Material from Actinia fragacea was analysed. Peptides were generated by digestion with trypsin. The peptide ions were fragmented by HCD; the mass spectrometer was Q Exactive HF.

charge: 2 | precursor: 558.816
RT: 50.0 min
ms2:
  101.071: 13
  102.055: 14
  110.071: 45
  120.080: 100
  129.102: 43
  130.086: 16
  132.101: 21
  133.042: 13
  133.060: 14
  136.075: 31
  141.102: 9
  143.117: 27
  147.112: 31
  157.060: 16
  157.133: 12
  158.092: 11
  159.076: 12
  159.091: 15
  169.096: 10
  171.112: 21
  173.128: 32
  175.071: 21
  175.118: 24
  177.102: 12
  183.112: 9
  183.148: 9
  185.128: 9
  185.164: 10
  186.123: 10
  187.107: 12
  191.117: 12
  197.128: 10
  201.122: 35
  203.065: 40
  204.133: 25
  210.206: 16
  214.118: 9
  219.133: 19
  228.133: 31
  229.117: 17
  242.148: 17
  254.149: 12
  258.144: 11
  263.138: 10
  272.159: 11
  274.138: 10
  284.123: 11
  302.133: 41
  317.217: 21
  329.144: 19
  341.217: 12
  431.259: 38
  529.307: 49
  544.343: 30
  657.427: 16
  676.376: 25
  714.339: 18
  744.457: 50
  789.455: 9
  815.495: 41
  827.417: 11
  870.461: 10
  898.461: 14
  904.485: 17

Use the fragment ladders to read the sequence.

Precursor m/z = 558.816, charge = 2+, neutral mass = 1115.617 Da.

y series read C-terminus first; origin at water plus a proton (19.018):
y1 147.112: +128.094 = K
y2 204.133: +57.021 = G
y3 317.217: +113.084 = L/I
y4 431.259: +114.042 = N
y5 544.343: +113.084 = L/I
y6 657.427: +113.084 = L/I
y7 744.457: +87.030 = S
y8 815.495: +71.038 = A
Gap from the last y ion to MH+: 301.13 = unidentified residues

b ladder from the N-terminus, baseline proton = 1.007:
b2 203.065: +202.058 = a gap, perhaps A + M, or D + S
b3 302.133: +99.068 = V

Partial sequence: <gap 202.058>VASLLNLGK. Any L could be I.

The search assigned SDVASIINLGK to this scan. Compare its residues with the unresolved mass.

SD weighs 202.059, for the gap of 202.058.
Its calculated mass is 1115.619 Da, and the precursor gives 1115.617.

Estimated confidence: 99%
Peaks accounted for: y1-H2O+ = 129.102 | y1-NH3+ = 130.086 | y1+ = 147.112 | a2+ = 175.071 | y2-H2O+ = 186.123 | y2-NH3+ = 187.107 | b2+ = 203.065 | y2+ = 204.133 | int. ASI-H2O = 254.149 | int. VAS = 258.144 | int. ASI = 272.159 | a3+ = 274.138 | b3-H2O+ = 284.123 | b3+ = 302.133 | y3+ = 317.217 | int. IIN = 341.217 | y4+ = 431.259 | y5+ = 544.343 | y6+ = 657.427 | y7+ = 744.457 | y8+ = 815.495